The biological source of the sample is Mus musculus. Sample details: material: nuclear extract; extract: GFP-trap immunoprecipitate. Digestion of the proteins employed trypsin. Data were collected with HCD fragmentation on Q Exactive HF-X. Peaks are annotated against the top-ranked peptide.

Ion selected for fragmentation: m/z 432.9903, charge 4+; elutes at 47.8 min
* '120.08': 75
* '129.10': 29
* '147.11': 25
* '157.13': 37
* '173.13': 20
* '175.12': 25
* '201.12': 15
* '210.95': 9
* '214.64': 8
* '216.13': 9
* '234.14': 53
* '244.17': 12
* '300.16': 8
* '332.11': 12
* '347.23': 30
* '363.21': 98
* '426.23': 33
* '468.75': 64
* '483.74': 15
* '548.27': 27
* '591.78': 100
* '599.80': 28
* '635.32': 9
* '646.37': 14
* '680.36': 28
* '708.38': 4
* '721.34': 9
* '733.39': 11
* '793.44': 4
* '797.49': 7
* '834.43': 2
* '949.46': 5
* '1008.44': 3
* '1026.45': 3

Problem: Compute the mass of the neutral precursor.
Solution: Subtract 1.00728 from the m/z and multiply the result by 4: 1727.932 Da.

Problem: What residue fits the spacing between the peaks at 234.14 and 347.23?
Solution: Peak-to-peak difference 113.09; matches leucine or isoleucine (L/I), residue mass 113.08.

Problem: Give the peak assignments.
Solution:
  147.11 y1+ +K
  234.14 y2+ +S
  347.23 y3+ +I
  646.37 y6+ +DAL
  793.44 y7+ +F
  363.21 b6++
  468.75 b8++ +PN
  599.80 b10++ +FD
  635.32 b11++ +A
  129.10 y1-H2O+
  216.13 y2-H2O+
  708.38 b6-NH3+
  173.13 internal SL-CO
  201.12 internal SL
  300.16 internal DAL
  120.08 immonium F

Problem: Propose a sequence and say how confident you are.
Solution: {"RSLRPDPNFDALISK": "99%"}

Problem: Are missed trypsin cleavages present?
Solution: 1, namely after R1.